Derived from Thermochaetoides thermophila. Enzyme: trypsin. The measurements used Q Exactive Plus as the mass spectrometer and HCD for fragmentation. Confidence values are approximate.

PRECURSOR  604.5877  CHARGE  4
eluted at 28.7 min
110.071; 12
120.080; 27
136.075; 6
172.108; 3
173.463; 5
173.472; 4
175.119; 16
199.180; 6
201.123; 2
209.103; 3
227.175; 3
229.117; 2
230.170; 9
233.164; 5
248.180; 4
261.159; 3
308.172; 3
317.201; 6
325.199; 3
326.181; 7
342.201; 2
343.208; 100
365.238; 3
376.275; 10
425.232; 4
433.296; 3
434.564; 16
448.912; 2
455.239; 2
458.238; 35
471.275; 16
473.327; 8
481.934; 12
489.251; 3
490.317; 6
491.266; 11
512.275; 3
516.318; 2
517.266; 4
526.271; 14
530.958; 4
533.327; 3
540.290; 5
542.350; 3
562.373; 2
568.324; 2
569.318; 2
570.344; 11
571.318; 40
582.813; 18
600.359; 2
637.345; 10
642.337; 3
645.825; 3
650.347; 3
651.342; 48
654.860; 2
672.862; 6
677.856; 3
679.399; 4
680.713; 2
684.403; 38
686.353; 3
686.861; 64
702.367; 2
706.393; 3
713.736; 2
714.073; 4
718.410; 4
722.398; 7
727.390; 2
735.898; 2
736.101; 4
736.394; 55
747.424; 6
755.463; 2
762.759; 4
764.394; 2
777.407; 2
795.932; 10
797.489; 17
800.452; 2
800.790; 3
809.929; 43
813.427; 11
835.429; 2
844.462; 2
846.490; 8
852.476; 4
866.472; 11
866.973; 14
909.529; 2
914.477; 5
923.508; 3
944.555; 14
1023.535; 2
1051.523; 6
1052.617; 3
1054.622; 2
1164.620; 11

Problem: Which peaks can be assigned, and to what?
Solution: y1 at 175.119, y3 at 343.208, y3^2 at 172.108, y4 at 458.238, y5 at 571.318, y6 at 684.403, y7 at 797.489, y8 at 944.555, y16^2 at 923.508, b1 at 317.201, b3 at 471.275, b4 at 570.344, b6 at 813.427, b7 at 914.477, b8^2 at 526.271, b9 at 1164.620, b9^2 at 582.813, b10^2 at 651.342, b10^3 at 434.564, b11^2 at 686.861, b12^2 at 736.394, b12^3 at 491.266, b13^2 at 809.929, b13^3 at 540.290, b14^2 at 866.472, y3-H2O at 325.199, y3-NH3 at 326.181, b8-H2O^2 at 517.266, b10-H2O^2 at 642.337, b11-H2O^2 at 677.856, b12-H2O^2 at 727.390, a4 at 542.350, int LL-CO at 199.180, int LD-CO at 201.123, int HA at 209.103, int LL at 227.175, int LD at 229.117, int FL-CO at 233.164, int FL at 261.159, int HAV at 308.172, int LLD at 342.201, int HAVF at 455.239, imm. H at 110.071, imm. F at 120.080, tag ion at 230.170, b14^2 13C at 866.973

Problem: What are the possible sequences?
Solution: (+229.16)-SPGVQDTHIHAVFLLLDPAR
Confidence in the match: near certain, 99%

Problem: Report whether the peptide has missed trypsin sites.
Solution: There are none.

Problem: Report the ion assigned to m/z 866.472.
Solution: m/z 866.472 corresponds to b14^2, i.e. the first 14 residues (SPGVQDTHIHAVFL), charge 2+.

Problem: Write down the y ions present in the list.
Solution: y1, y3, y4, y5, y6, y7, y8 and y16.